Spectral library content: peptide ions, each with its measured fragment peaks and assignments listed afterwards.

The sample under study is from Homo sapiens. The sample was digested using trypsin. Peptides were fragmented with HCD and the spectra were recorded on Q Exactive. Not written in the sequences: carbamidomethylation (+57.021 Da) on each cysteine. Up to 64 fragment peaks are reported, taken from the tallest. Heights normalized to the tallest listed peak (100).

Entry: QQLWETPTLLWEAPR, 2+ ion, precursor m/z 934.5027
129.068 7
129.103 11
136.077 14
146.093 11
157.099 11
159.094 28 imm. W
175.120 14 y1
235.109 15
239.116 20 b2-18
240.099 30 b2-17
257.127 30 b2
258.110 24
263.105 11
272.176 17 y2
274.125 7
277.119 8
286.136 9
300.169 14
303.107 7
343.211 15 y3
352.202 15 b3-18
353.189 18 b3-17
354.157 7
369.141 8
370.209 16 b3
373.225 13
377.200 7
387.170 8 internal WEA
392.153 11
405.187 8
415.171 7
472.241 8
491.252 9
511.272 10
520.198 8
525.225 8
531.191 7
539.271 22 b4-17
604.331 9
649.250 12
658.332 20 y5
732.301 7
742.341 7
760.399 14
771.421 10 y6
786.399 7 b6
889.440 10
890.415 12
899.441 7
916.439 12
916.973 8
917.430 13
925.534 41
925.913 36
1082.608 100 y9
1083.596 43
1107.569 11
1114.536 13
1163.618 36
1183.668 56 y10
1184.640 26
1312.699 58 y11
1498.752 48 y12
1611.821 34 y13
Reliability: confident